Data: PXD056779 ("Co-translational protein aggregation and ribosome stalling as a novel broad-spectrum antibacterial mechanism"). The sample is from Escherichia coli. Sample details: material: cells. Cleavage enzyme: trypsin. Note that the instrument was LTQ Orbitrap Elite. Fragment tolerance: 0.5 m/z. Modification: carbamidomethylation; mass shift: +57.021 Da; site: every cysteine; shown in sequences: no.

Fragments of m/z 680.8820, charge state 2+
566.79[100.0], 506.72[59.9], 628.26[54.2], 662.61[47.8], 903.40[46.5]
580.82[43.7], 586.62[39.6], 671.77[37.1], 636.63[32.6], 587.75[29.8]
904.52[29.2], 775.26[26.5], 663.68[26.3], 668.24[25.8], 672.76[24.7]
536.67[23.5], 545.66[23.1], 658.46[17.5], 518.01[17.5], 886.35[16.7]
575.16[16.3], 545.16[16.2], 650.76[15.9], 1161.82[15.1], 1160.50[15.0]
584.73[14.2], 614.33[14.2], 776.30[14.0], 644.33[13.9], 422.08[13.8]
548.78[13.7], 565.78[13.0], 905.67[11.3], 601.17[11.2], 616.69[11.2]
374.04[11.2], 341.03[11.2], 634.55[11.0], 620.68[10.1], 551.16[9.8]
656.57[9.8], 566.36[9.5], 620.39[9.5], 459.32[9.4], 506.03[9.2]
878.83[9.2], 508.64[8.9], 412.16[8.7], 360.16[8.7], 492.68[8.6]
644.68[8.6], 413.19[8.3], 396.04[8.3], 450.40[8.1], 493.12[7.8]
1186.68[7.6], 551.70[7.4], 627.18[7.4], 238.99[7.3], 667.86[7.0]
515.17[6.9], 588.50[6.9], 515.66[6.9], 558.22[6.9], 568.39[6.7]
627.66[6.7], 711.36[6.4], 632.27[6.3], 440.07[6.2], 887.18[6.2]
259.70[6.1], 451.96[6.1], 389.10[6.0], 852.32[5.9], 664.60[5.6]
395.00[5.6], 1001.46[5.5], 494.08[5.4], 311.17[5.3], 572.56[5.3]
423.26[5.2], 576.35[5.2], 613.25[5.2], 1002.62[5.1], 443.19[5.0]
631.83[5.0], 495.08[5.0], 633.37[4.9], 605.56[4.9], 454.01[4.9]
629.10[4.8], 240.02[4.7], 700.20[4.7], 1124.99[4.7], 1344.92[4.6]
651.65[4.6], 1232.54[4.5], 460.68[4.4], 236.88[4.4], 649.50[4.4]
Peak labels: 341.03 is b4-H2O | 360.16 is y3 | 440.07 is b5-H2O | 545.16 is y10²⁺ | 575.16 is y5 | 576.35 is y5+i | 580.82 is y11²⁺ | 668.24 is b7-NH3 | 671.77 is prec-H2O²⁺ | 775.26 is y7 | 776.30 is y7+i | 886.35 is y8-NH3 | 887.18 is y8-NH3+i | 903.40 is y8 | 904.52 is y8+i | 1001.46 is b10 | 1160.50 is y11
Matches: {"VTASVQVTNTGKR": "99%"}
Mods: none; Share of listed intensity explained: 24%; Bonds covered: 6 of 12; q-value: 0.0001; Residues whose order the peaks leave open: V1-T2, S4-V5, V7-T8, N9-T10, G11-R13